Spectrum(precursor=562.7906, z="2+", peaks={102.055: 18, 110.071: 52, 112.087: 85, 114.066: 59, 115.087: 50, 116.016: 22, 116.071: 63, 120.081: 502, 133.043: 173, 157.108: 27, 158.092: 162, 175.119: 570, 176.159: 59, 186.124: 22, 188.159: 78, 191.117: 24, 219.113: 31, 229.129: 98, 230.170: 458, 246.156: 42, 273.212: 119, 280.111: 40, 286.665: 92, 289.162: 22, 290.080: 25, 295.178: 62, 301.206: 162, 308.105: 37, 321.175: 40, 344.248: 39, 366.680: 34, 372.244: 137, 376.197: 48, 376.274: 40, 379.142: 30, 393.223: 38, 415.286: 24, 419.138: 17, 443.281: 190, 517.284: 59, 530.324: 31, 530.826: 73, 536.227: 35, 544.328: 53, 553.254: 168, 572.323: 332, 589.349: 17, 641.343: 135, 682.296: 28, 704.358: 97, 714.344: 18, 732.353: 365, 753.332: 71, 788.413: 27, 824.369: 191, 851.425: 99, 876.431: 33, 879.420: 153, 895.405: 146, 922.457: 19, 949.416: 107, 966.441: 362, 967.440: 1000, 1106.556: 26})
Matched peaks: {"175.119": "y1 +R", "246.156": "y2 +A", "393.223": "y3 +F", "553.254": "y4 +C[Carbamidomethyl]", "682.296": "y5 +E", "753.332": "y6 +A", "824.369": "y7 +A", "301.206": "b1 +[TMT6plex]-A", "372.244": "b2 +A", "443.281": "b3 +A", "572.323": "b4 +E", "732.353": "b5 +C[Carbamidomethyl]", "879.420": "b6 +F", "157.108": "y1-H2O", "158.092": "y1-NH3", "229.129": "y2-NH3", "376.197": "y3-NH3", "536.227": "y4-NH3", "714.344": "b5-H2O", "273.212": "a1", "344.248": "a2", "415.286": "a3", "544.328": "a4", "704.358": "a5", "851.425": "a6", "191.117": "internal-FA-CO", "219.113": "internal-FA", "280.111": "internal-C[Carbamidomethyl]F-CO", "290.080": "internal-EC[Carbamidomethyl]", "308.105": "internal-C[Carbamidomethyl]F", "379.142": "internal-C[Carbamidomethyl]FA", "102.055": "immonium E", "112.087": "immonium R-NH3", "120.081": "immonium F", "133.043": "immonium C(cam)", "230.170": "intact tag"}
Match: [TMT6plex]-AAAEC[Carbamidomethyl]FAR (firm)
PTMs: a TMT 6/10/11-plex tag on the N-terminus and carbamidomethylation on C5 | Backbone bonds with an ion: 7 of 7 | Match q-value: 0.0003

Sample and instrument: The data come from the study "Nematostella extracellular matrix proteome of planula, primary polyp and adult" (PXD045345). Origin (species): Nematostella vectensis. Recorded for this sample: material: decellularized mesoglea (extracellular matrix). The peptides come from proteins digested with trypsin. Source instrument: Q Exactive.